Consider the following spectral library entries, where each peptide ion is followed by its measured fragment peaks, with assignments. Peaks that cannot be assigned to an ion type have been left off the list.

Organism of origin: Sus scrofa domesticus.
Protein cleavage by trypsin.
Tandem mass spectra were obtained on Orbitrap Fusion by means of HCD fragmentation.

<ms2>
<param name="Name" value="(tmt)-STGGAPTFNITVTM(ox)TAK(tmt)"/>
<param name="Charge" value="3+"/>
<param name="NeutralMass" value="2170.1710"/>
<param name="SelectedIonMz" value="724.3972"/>
<peak_mz>120.081 230.170 376.275 447.312 460.219 531.337 532.292 548.359 575.334 603.328 631.396 695.399 732.444 783.418 796.442 801.428 831.508 920.505 932.558 948.497 1062.538 1063.543</peak_mz>
<int>45 90 56 37 11 9 23 37 20 100 17 7 39 22 13 33 10 9 16 16 28 28</int>
<label>"imm. F" "intact tag" "y1" "y2" "internal PTFN" "y3-NH3" "b4" "y3" "a5" "b5" "y4-CH4SO" "y4" "y5-CH4SO" "b7-H2O" "y5" "b7" "y6-CH4SO" "a8" "y7-CH4SO" "b8" "b9" "b9+i"</label>
</ms2>
Conf.: almost certain, 99%

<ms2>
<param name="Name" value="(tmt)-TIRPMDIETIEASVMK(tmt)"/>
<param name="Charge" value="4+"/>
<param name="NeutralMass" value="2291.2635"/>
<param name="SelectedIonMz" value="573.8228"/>
<peak_mz>102.055 104.053 187.144 197.128 215.139 230.170 243.134 344.127 376.275 472.265 507.316 528.807 583.377 593.328 606.383 634.846 643.852 691.388 693.415 700.394 764.451 764.914 800.433 834.943 926.495 943.521 1185.647 1268.684 1286.692</peak_mz>
<int>12 3 3 4 5 25 4 3 72 31 100 7 3 41 16 37 67 12 11 25 4 43 9 19 4 6 6 4 8</int>
<label>"imm. E" "imm. M" "internal TI-CO" "internal TI-H2O" "internal TI" "intact tag" "internal IE" "internal PMD" "y1" "b6^2" "y2" "b7^2" "b3-NH3" "b8^2" "y3" "b9-H2O^2" "b9^2" "b10-H2O^2" "y4" "b10^2" "y5" "b11^2" "b12^2" "b13-H2O^2" "b6-NH3" "b6" "b8" "b9-H2O" "b9"</label>
</ms2>
Conf.: almost certain, 99%